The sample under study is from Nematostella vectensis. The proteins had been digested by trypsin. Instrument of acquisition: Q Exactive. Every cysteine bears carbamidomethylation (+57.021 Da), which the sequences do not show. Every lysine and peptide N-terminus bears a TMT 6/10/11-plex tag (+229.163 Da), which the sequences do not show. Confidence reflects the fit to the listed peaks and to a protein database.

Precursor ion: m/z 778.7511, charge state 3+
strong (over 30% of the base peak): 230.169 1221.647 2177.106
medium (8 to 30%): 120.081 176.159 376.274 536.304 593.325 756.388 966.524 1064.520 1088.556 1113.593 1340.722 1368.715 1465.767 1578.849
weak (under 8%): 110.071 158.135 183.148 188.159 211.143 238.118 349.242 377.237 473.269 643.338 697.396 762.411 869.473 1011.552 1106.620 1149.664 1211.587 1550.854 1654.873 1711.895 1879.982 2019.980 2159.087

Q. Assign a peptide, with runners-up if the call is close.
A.
* FENKEDFPLYGCK - 99%

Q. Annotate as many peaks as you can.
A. 120.081 -> imm. F, 183.148 -> int PL-CO, 211.143 -> int PL, 230.169 -> intact tag, 349.242 -> a1, 376.274 -> y1, 377.237 -> b1, 536.304 -> y2, 593.325 -> y3, 756.388 -> y4, 869.473 -> y5, 966.524 -> y6, 1106.620 -> b5, 1113.593 -> y7, 1211.587 -> y8-NH3, 1221.647 -> b6, 1340.722 -> a7, 1368.715 -> b7, 1465.767 -> b8, 1550.854 -> a9, 1578.849 -> b9

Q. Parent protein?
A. mRNA (guanine-N(7))-methyltransferase (NEMVEDRAFT_v1g12461, A7S6Z4), residues 203 to 215.

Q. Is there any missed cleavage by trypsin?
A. The sequence shows 1: after K4.

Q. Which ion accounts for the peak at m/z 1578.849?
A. Peak m/z 1578.849 -> b9: the first 9 residues (FENKEDFPL), charge 1+.

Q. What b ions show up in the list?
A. b1, b5, b6, b7, b8 and b9.